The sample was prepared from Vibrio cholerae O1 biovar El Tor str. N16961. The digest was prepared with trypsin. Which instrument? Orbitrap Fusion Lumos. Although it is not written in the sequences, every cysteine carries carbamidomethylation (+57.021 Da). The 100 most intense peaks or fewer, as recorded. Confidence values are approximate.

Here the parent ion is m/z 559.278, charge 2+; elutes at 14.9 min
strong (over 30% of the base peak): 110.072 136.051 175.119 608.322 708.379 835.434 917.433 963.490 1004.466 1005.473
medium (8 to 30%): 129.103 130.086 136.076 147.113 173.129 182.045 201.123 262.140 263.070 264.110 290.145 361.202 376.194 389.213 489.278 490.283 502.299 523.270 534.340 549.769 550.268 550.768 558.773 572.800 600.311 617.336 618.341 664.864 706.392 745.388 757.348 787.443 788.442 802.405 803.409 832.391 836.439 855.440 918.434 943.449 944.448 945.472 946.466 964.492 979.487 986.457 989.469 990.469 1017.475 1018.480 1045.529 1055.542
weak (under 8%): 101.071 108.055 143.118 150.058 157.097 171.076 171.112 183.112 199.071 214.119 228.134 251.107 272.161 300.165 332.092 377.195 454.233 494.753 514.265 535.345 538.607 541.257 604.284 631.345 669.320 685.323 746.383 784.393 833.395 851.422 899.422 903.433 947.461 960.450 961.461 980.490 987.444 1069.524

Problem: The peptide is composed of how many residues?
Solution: The peptide has 10 residues.

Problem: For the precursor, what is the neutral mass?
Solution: Take the m/z, subtract 1.00728, multiply what remains by 2, and you get 1116.541 Da.

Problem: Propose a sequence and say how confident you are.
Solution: ISN[+0.9840]GNELVDR [0.99]

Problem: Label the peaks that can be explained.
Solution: a2 = 173.129; y1 = 175.119; b2-H2O = 183.112; b2 = 201.123; y2 = 290.145; y3 = 389.213; y4 = 502.299; prec-H2O++ = 550.268; prec-H2O++ isotope = 550.768; y5 = 631.345; y6 = 745.388; y7-H2O = 784.393; y7 = 802.405; y7 isotope = 803.409; y8-H2O = 899.422; y8 = 917.433; y8 isotope = 918.434; b9 = 943.449; y9-H2O = 986.457; y9-NH3 = 987.444; y9 = 1004.466; y9 isotope = 1005.473